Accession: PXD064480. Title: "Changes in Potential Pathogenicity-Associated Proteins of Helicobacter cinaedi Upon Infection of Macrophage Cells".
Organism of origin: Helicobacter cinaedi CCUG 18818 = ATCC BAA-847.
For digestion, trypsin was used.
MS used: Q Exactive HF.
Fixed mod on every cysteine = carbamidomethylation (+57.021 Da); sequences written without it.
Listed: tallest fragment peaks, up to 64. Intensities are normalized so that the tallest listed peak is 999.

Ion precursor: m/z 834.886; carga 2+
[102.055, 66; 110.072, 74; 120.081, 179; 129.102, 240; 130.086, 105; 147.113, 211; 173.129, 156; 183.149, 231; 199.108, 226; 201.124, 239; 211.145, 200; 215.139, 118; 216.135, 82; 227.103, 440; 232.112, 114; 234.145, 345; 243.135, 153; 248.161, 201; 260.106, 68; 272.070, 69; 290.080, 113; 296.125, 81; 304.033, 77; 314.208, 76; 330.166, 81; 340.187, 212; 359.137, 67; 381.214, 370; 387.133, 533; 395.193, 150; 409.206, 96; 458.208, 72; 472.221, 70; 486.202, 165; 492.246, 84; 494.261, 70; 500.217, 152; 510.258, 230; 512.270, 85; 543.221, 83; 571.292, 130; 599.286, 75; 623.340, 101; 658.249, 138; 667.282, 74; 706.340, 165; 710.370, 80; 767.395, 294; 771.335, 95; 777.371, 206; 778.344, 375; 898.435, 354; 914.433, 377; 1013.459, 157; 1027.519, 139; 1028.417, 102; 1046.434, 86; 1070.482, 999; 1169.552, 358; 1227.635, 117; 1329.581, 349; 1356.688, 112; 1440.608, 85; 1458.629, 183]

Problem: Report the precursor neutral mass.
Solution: 1667.757 Da; that is (m/z − 1.00728) times 2.

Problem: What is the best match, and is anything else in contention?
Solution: LPECVGDMGSLEFSK, confident

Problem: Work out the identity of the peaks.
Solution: 147.113 is y1 | 234.145 is y2 | 381.214 is y3 | 510.258 is y4 | 623.340 is y5 | 710.370 is y6 | 767.395 is y7 | 898.435 is y8 | 1013.459 is y9 | 1070.482 is y10 | 1169.552 is y11 | 1329.581 is y12 | 1458.629 is y13 | 778.344 is y14 2+ | 211.145 is b2 | 340.187 is b3 | 500.217 is b4 | 599.286 is b5 | 771.335 is b7 | 1046.434 is b10 | 129.102 is y1-H2O | 130.086 is y1-NH3 | 216.135 is y2-H2O | 492.246 is y4-H2O | 1440.608 is y13-H2O | 1028.417 is b10-H2O | 183.149 is a2 | 472.221 is a4 | 571.292 is a5 | 173.129 is internal SL-CO | 199.108 is internal PE-CO | 201.124 is internal SL | 215.139 is internal LE-CO | 227.103 is internal PE | 232.112 is internal CV-CO | 243.135 is internal LE | 260.106 is internal CV | 272.070 is internal EC-H2O | 290.080 is internal EC | 330.166 is internal SLE | 387.133 is internal PEC | 486.202 is internal PECV | 543.221 is internal PECVG | 658.249 is internal PECVGD | 102.055 is imm E | 120.081 is imm F